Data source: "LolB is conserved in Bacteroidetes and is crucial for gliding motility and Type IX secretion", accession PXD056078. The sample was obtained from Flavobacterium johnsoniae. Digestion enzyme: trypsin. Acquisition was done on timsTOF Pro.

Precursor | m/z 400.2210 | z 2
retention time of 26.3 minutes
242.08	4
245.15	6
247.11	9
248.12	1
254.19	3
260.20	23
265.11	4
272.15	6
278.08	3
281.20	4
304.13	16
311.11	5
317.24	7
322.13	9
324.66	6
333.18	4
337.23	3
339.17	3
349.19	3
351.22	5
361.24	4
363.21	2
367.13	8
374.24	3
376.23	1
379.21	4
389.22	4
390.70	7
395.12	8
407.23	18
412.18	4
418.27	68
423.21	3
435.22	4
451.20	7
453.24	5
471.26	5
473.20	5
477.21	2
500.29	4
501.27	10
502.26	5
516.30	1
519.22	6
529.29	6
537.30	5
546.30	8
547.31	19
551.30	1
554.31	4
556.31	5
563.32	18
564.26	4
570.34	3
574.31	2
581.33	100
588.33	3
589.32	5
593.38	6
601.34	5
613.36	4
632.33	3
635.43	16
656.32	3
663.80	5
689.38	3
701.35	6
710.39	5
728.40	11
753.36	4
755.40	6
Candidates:
1. AFYTGLK, 90%
PTMs: none
Explained intensity: 40%
Cleavages seen: 4 of 6
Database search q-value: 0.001
Order taken from the database: T4-G5, L6-K7
Identified fragments: 260.20 y2 | 418.27 y4 | 581.33 y5 | 728.40 y6 | 563.32 y5-H2O | 710.39 y6-H2O | 412.18 FYT internal